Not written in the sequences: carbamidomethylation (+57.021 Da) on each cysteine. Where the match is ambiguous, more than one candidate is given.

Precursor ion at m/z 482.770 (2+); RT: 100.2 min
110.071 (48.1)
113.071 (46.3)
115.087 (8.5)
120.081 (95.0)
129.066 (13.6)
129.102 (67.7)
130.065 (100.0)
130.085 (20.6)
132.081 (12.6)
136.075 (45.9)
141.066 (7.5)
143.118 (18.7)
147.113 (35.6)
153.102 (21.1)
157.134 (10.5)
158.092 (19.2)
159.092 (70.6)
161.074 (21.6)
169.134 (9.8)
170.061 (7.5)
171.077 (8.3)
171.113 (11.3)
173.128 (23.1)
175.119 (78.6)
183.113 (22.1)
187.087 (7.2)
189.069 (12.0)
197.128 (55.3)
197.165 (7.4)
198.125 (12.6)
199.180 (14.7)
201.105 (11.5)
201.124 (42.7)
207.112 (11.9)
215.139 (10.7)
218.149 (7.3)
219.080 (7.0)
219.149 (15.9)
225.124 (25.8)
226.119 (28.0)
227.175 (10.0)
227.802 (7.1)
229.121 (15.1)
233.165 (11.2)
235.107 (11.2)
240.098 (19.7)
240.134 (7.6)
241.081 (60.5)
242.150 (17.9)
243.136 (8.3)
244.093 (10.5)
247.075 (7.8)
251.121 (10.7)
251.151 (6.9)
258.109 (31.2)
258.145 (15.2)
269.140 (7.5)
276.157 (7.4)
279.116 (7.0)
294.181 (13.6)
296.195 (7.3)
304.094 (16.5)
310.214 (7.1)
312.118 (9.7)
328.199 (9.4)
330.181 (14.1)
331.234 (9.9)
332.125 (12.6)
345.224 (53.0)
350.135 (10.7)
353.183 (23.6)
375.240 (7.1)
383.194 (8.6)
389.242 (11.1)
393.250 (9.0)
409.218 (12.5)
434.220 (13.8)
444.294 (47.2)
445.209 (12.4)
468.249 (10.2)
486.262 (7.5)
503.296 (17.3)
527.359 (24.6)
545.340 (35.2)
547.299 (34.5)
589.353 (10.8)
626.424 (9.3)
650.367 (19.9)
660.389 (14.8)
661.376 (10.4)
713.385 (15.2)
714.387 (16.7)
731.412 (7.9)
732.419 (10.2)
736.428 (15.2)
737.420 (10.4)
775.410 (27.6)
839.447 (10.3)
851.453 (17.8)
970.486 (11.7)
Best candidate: IDFSLIEK
Assignment confidence: fairly confident, 90%
Share of listed intensity explained: 18%
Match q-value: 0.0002
Measured neutral mass: 963.525 Da
Marked peaks:
  120.081 Imm-F
  129.102 y1-H2O+
  130.085 y1-NH3+
  147.113 y1+
  201.124 a2+
  229.121 b2+
  258.145 y2-H2O+
  276.157 y2+
  389.242 y3+
  445.209 b4-H2O+
  589.353 y5+
  736.428 y6+
  851.453 y7+
Likely co-fragmented peptide: KLDQLDWTVGLR (3+), giving y1+ 175.119, y3+ 345.224, y4+ 444.294, y5+ 545.340, b6+ 713.385

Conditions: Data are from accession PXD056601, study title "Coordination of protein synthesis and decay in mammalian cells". The sample was prepared from Mus musculus. The study asks how changes in global protein synthesis rates alter protein degradation and dilution rates in mammalian cells. It combines live-cell imaging and modelling with label-free proteomics of mouse fibroblasts (NIH/3T3) and mouse embryonic stem cells (CGR8) treated with cycloheximide or DMSO vehicle. The peptides result from digestion with trypsin. Mass spectrometer: Orbitrap Exploris 480. Fragmentation method: HCD.